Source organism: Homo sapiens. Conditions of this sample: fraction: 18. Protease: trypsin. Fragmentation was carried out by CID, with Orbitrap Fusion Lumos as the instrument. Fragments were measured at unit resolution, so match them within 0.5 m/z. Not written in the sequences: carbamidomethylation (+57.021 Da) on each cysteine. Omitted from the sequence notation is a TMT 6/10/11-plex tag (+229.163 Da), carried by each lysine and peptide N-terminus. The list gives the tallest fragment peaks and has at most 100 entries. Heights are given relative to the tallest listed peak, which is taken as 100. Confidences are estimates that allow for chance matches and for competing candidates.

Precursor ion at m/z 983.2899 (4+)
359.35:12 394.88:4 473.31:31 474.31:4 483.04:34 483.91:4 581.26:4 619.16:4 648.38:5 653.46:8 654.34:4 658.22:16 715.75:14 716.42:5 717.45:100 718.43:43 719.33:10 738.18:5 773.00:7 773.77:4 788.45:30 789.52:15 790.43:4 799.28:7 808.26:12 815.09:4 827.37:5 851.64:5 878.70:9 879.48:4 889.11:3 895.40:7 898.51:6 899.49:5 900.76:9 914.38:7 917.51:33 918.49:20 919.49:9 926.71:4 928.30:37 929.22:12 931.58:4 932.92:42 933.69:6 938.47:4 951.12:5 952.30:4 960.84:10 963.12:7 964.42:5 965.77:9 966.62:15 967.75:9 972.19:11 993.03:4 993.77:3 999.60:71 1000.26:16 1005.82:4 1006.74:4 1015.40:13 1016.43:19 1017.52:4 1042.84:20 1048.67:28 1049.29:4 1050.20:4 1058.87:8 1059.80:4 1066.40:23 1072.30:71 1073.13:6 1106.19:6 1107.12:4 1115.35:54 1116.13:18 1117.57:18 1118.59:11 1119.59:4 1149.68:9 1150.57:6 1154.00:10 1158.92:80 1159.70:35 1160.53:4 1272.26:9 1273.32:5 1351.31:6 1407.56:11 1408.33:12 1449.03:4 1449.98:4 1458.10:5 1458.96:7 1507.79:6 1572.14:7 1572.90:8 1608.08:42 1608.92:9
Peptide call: KYTLPPGVDPTQVSSSLSPEGTLTVEAPM[+15.9949]PK
Reliability: 99%
Modifications: oxidation on M29
Formula: C167[13C]12H292N37[15N]3O55S
Monoisotopic mass: 3929.1316 Da
Protein match: Heat shock protein beta-1 (HSPB1, P04792)
Neutral mass: 3929.130 Da
Order not shown by the fragments: K1-L4, P5-V8, P10-Q12, S16-L17, P19-L23, P28-M29, P30-K31
Assigned peaks:
717.45: y4
1158.92: b18++
1115.35: b17++
718.43: y4 M+1
928.30: b13++
483.04: b4++
917.51: y6
473.31: y2
788.45: y5
918.49: y6 M+1
1016.43: y7
1117.57: y8
658.22: b8++
789.52: y5 M+1
715.75: b9++
1015.40: b15++
359.35: y4++
1407.56: b23++
1118.59: y8 M+1
1149.68: b18-H2O++
878.70: b12++
474.31: y2 M+1
1017.52: y7 M+1